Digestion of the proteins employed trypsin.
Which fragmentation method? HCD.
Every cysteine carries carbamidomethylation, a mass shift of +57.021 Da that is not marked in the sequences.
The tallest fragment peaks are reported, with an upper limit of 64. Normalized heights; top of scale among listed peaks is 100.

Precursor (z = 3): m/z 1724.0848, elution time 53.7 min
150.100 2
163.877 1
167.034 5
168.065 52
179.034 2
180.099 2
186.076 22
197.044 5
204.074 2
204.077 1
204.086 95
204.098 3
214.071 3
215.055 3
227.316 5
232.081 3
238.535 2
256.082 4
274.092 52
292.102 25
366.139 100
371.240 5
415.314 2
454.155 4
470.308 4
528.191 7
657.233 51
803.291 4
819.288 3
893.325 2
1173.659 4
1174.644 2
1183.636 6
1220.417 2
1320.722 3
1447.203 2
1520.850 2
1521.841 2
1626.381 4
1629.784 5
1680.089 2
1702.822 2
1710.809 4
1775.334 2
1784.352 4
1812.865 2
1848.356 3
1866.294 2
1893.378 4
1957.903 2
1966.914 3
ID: unknown
Precursor neutral mass: 5169.233 Da